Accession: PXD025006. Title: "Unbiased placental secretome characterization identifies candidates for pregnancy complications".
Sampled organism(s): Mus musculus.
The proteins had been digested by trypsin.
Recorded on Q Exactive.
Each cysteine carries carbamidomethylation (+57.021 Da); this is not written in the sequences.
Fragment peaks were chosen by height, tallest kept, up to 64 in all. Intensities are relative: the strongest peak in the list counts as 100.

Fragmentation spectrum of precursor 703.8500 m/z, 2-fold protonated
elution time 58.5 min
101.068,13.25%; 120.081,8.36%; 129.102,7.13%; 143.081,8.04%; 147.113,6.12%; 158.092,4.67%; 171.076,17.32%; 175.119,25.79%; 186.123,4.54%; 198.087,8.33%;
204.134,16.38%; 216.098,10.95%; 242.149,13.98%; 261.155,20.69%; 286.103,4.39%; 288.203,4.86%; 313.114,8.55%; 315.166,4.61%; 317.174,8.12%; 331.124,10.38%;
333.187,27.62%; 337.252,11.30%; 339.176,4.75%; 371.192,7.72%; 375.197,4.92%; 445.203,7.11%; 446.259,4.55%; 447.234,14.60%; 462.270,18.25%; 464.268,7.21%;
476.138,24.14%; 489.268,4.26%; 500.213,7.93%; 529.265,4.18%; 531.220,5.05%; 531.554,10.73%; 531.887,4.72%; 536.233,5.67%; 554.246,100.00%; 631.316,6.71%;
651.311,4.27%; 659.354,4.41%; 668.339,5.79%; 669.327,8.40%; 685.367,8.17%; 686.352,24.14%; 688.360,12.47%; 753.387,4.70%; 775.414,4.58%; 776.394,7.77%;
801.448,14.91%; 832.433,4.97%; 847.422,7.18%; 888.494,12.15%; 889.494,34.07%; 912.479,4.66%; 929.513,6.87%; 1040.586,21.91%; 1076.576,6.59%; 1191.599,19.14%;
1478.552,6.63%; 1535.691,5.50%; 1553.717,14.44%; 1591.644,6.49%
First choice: no reliable match